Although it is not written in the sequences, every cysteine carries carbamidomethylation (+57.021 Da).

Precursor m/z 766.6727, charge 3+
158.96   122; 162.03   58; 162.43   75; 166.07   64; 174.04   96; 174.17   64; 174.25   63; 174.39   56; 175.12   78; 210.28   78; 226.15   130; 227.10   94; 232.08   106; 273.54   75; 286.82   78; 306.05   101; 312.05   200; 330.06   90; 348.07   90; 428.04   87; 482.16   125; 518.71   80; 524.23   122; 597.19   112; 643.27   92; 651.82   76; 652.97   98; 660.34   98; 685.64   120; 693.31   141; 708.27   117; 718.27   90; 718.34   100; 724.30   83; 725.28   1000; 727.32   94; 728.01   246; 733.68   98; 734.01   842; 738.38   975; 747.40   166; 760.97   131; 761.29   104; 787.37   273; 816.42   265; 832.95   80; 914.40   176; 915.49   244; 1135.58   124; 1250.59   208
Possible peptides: none found
Observed mass: 2296.996 Da

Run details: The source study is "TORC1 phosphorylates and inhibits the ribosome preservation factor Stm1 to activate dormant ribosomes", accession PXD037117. Organisms in this study: Saccharomyces cerevisiae and Homo sapiens. The sample: extract: phosphopeptides (Fe(III)-IMAC enrichment). Instrument for these spectra: Orbitrap Fusion Lumos.